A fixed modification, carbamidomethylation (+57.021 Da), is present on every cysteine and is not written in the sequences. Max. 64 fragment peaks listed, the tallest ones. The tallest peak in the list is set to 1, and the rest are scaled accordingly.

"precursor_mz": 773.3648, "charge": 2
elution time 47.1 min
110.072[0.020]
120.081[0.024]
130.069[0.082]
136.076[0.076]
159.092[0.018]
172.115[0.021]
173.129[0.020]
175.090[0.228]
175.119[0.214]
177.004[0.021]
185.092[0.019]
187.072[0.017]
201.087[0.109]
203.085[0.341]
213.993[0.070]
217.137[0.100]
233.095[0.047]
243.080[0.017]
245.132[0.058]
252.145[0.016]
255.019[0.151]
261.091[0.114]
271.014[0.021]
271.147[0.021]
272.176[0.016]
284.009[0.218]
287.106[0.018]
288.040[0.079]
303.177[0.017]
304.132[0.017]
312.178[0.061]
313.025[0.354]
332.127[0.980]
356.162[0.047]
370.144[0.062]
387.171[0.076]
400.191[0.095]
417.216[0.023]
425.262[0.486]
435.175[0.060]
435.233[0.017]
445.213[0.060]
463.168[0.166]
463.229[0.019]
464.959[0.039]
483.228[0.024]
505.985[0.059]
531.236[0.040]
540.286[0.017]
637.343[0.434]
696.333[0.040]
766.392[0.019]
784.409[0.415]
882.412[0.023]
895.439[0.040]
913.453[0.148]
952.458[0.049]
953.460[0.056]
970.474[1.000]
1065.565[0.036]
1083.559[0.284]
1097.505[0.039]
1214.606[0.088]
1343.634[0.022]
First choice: MAEMIGEFPDLHR
Match probability: 0.99
Theoretical neutral mass: 1544.7116 Da
Explained intensity: 75%
Protein match: TraB domain-containing protein (TRABD, Q9H4I3)
Protein's organism: Homo sapiens
Residues whose order the peaks leave open: M1-A2
Marked peaks: 110.07 imm. H; 120.08 imm. F; 175.09 a(2); 175.12 y(1); 187.07 internal-GE; 201.09 internal-AE; 203.09 b(2); 217.14 internal-MI-CO; 233.10 internal-EM-CO; 243.08 internal-EM-H2O; 245.13 internal-MI; 261.09 internal-EM; 304.13 a(3); 312.18 y(2); 332.13 b(3); 425.26 y(3); 435.18 a(4); 445.21 internal-AEMI; 463.17 b(4); 463.23 internal-PDLH; 540.29 y(4); 637.34 y(5); 784.41 y(6); 895.44 y(7)-H2O; 913.45 y(7); 952.46 y(8)-H2O; 953.46 y(8)-H2O isotope; 970.47 y(8); 1083.56 y(9); 1214.61 y(10); 1343.63 y(11)

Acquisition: The specimen is from Homo sapiens. Which fragmentation method? HCD.